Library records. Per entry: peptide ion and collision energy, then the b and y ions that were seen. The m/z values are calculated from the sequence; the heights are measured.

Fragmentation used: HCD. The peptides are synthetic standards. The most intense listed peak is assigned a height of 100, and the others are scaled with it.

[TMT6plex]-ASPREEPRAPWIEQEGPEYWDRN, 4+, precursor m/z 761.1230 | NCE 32
133.061 15 y1
289.162 72 y2
301.207 3 b1
321.200 13 b4^2+
384.882 11 b8^3+
385.722 12 b5^2+
388.239 8 b2
404.189 20 y3
408.561 5 b9^3+
450.243 80 b6^2+
490.217 33 y7^2+
502.939 17 b11^3+
518.728 12 y8^2+
540.633 27 b12^3+
576.820 7 b8^2+
583.648 82 b13^3+
590.268 39 y4
612.338 6 b9^2+
626.334 56 b14^3+
669.348 100 b15^3+
688.355 69 b16^3+
720.706 10 b17^3+
753.331 61 y5
753.904 17 b11^2+
763.720 84 b18^3+
810.446 12 b12^2+
818.075 20 b19^3+
874.968 25 b13^2+
882.374 16 y6
899.478 7 b6
918.443 28 b21^3+
938.997 10 b14^2+
979.427 34 y7
1003.518 19 b15^2+
1032.029 16 b16^2+
1036.448 52 y8
1072.003 19 y17^2+
1145.077 4 b18^2+
1165.491 16 y9
1201.046 4 y19^2+
1293.549 7 y10
1422.592 6 y11

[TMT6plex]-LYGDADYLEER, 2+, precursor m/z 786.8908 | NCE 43
175.119 100 y1
304.162 78 y2
343.254 56 b1
433.204 6 y3
506.318 14 b2
546.288 7 y4
563.339 6 b3
678.366 33 b4
709.352 58 y5
749.403 8 b5
824.378 2 y6
864.430 65 b6
895.416 22 y7
1010.443 1 y8
1027.493 11 b7
1067.464 5 y9
1140.578 2 b8
1230.527 6 y10
1398.663 2 b10

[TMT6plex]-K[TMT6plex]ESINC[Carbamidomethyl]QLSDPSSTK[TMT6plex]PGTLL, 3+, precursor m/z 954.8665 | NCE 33
245.186 2 y2
294.218 2 b1^2+
358.739 7 b2^2+
402.255 7 b3^2+
458.797 7 b4^2+
500.308 28 y5
515.818 14 b5^2+
587.428 5 b1
595.834 26 b6^2+
615.369 18 y10^2+
659.863 90 b7^2+
716.405 47 b8^2+
759.921 21 b9^2+
803.503 4 b3
817.435 100 b10^2+
857.566 8 y6
865.961 1 b11^2+
909.477 2 b12^2+
916.587 5 b4
952.993 1 b13^2+
958.613 5 y7
1003.517 1 b14^2+
1030.630 6 b5
1045.646 7 y8
1132.677 5 y9
1182.146 5 b15^2+
1190.660 2 b6
1229.730 34 y10
1318.719 3 b7
1344.757 5 y11
1431.803 7 b8
1544.873 1 y13
1633.862 3 b10

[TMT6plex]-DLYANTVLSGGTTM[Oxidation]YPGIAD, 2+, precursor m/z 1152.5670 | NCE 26
345.197 2 b1
458.281 4 b2
472.240 100 y5
621.345 6 b3
635.304 23 y6
692.382 6 b4
782.339 3 y7
806.425 5 b5
883.387 2 y8
907.472 11 b6
1006.541 33 b7
1098.477 3 y11
1119.625 40 b8
1185.509 3 y12
1206.657 17 b9
1263.678 4 b10
1320.700 5 b11
1421.747 7 b12
1522.795 5 b13
1669.830 8 b14
1832.894 11 b15

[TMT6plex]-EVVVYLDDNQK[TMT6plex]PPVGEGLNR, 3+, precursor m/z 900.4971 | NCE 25
175.119 10 y1
289.162 2 y2
359.213 15 b1
458.281 14 b2
459.267 20 y4
469.756 6 y9^2+
557.350 16 b3
588.310 1 y5
645.331 8 y6
648.385 9 y10^2+
656.418 16 b4
712.415 5 y11^2+
769.436 82 y12^2+
819.481 8 b5
826.950 57 y13^2+
841.453 5 y8
881.493 100 b11^2+
884.463 6 y14^2+
930.019 5 b12^2+
932.565 5 b6
938.505 59 y9
941.005 4 y15^2+
1022.537 9 y16^2+
1028.080 9 b14^2+
1047.592 20 b7
1072.071 7 y17^2+
1121.112 12 b16^2+
1121.605 22 y18^2+
1149.623 2 b17^2+
1162.619 24 b8
1171.139 10 y19^2+
1206.165 1 b18^2+
1263.186 7 b19^2+
1276.662 2 b9
1295.763 2 y10
1404.721 2 b10

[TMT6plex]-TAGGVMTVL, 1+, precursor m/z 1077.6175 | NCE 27
331.218 14 b1
402.255 23 b2
459.276 12 b3
463.258 1 y4
516.298 18 b4
615.366 71 b5
746.407 63 b6
747.407 3 y8
847.455 79 b7
946.523 100 b8

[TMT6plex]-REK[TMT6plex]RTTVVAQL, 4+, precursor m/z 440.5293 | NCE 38
132.102 37 y1
343.562 2 b4^3+
386.271 3 b1
410.928 11 b6^3+
415.601 1 y9^3+
443.950 71 b7^3+
476.973 100 b8^3+
500.652 71 b9^3+
514.840 1 b4^2+
515.314 2 b2
543.338 19 b10^3+
565.364 1 b5^2+
615.888 6 b6^2+
622.898 3 y9^2+
665.422 17 b7^2+
714.956 21 b8^2+
750.475 10 b9^2+

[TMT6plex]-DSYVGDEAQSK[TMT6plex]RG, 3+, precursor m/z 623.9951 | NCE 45
232.140 13 y2
295.203 6 y3^2+
345.197 61 b1
432.229 59 b2
438.267 30 y6^2+
502.788 39 y7^2+
588.812 8 y9^2+
589.398 4 y3
595.292 100 b3
638.346 8 y10^2+
676.430 7 y4
694.361 24 b4
751.382 21 b5
763.394 10 y12^2+
866.409 61 b6
875.526 8 y6
995.452 13 b7
1004.569 15 y7
1066.489 7 b8
1119.596 6 y8
1176.617 22 y9
1194.548 7 b9
1275.685 7 y10